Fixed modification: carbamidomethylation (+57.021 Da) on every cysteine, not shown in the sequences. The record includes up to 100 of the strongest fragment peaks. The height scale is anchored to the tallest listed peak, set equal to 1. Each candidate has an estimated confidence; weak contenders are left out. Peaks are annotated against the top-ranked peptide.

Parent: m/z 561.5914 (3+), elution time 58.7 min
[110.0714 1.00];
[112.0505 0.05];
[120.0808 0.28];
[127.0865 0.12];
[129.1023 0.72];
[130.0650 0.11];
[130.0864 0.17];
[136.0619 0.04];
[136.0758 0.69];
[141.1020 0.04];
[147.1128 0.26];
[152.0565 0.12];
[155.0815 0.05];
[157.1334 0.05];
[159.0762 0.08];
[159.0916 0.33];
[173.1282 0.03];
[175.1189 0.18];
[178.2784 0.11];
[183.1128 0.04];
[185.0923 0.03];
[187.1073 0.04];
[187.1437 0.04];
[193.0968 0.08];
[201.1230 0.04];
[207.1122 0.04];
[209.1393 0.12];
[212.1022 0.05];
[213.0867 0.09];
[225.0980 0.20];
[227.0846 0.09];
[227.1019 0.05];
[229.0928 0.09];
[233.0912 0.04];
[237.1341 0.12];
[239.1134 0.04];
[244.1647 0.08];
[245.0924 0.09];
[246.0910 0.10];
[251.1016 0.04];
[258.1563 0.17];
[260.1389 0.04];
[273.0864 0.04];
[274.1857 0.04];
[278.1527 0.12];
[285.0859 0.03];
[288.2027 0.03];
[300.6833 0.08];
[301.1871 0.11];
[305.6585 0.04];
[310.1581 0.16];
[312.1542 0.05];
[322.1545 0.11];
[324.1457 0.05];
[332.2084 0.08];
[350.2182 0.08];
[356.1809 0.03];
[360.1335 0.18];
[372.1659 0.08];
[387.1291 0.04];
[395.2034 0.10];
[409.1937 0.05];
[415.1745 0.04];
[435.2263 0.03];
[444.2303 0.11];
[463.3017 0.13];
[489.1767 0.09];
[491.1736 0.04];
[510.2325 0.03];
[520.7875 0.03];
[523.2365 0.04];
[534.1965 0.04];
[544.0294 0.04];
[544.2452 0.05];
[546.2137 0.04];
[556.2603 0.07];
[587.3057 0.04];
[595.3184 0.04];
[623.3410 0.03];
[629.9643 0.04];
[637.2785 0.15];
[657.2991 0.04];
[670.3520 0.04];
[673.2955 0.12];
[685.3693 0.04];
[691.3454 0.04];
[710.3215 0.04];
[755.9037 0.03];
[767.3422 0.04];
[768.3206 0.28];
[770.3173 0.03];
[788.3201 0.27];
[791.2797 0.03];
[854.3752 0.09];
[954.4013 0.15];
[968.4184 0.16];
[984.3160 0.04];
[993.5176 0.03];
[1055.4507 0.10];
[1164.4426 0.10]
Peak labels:
147.1128	y1 +K
278.1527	y2 +M
409.1937	y3 +M
523.2365	y4 +N
637.2785	y5 +N
768.3206	y6 +M
954.4013	y7 +W
1055.4507	y8 +T
225.0980	b2 +HS
372.1659	b3 +F
129.1023	y1-H2O
130.0864	y1-NH3
305.6585	b5-H2O^2
356.1809	b6-H2O^2
360.1335	MNN internal
491.1736	MNNM internal
546.2137	WMNN internal
110.0714	immonium H
120.0808	immonium F
159.0916	immonium W
Match: HSFKQTWMNNMMK
How sure: almost certain, 99%
PTMs: none; Calculated monoisotopic mass: 1681.7527 Da; Error: -0.2 ppm; Share of listed intensity explained: 41%; Cleavages seen: 10 of 12; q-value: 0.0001; Protein: DNA topoisomerase 2-beta (Top2b, Q64511); Protein positions: 197-209; Order taken from the database: H1-S2, K4-Q5

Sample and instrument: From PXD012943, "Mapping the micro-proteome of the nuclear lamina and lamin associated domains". In terms of species, the sample is from Mus musculus. The enzyme used for digestion was trypsin. Precursors were fragmented using HCD; instrument: LTQ Orbitrap.